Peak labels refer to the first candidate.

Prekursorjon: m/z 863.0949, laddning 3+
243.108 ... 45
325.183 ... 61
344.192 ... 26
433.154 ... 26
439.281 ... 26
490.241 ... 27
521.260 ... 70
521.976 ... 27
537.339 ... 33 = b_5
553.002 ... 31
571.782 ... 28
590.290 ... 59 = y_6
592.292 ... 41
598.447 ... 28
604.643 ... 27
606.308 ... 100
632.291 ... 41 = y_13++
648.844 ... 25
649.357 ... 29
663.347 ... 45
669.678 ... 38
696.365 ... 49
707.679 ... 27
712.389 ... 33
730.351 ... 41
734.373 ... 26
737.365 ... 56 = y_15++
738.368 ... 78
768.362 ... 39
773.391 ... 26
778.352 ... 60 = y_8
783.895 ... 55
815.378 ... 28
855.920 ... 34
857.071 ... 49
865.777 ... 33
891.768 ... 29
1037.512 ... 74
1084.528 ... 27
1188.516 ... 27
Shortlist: {"PIVQVDQYGNPINQSGVGMTGEAGR": 0.60}

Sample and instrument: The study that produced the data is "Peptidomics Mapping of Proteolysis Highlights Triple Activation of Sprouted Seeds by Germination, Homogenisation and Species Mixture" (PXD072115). The study examines how germination, homogenisation of sprouts and co-incubation of homogenates from different species enhance proteolysis of seed proteins. Peptides released from chickpea, lentil, mung bean and broccoli were profiled in soaked seeds, sprouted seeds, and homogenised sprouts incubated alone or mixed with other species. Acquisition instrument: timsTOF Pro.